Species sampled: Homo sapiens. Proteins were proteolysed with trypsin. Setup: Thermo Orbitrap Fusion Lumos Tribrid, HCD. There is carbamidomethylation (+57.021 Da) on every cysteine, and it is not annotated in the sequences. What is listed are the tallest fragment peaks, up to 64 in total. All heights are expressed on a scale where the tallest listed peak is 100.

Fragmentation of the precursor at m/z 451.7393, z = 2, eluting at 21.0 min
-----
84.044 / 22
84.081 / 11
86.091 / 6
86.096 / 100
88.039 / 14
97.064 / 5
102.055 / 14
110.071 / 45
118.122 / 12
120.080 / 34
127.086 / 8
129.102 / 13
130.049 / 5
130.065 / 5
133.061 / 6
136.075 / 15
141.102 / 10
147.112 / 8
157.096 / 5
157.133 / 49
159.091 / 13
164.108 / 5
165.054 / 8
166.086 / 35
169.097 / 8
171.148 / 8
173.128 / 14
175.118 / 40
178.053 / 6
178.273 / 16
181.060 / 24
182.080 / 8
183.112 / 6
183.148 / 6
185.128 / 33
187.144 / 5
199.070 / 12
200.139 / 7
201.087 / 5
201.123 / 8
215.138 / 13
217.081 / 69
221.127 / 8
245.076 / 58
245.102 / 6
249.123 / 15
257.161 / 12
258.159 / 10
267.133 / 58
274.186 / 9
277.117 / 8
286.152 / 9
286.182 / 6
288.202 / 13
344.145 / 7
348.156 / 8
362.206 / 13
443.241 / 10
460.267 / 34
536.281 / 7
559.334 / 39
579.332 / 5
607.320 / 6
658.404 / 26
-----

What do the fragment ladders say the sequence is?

Precursor m/z = 451.7393, charge = 2+, neutral mass = 901.464 Da.

Start at 19.018 (water plus a proton) and follow the y series from the C-terminus:
y1 175.118: +156.100 = R
y2 274.186: +99.068 = V
y3 460.267: +186.081 = W
y4 559.334: +99.067 = V
y5 658.404: +99.070 = V
Gap from the last y ion to MH+: 244.07 = a gap consistent with D + E

Stepping through the b ions from the N-terminus, beginning from a proton (1.007):
b2 245.076: +244.069 = a gap consistent with D + E, or M(+15.99) + P
b3 344.145: +99.069 = V

So far the sequence reads <244.069>VVWVR, with masses in place of the unread parts.

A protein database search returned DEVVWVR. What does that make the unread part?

The gap of 244.069 is DE, calculated 244.070.
The whole peptide comes to 901.466 Da, against 901.464 measured.

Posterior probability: 0.98
Matched peaks: imm E-H2O (84.044), a1 (88.039), imm E (102.055), imm W (159.091), y1 (175.118), a2 (217.081), b2 (245.076), y2-NH3 (257.161), y2 (274.186), b3 (344.145), y3-NH3 (443.241), y3 (460.267), y4 (559.334), y5 (658.404)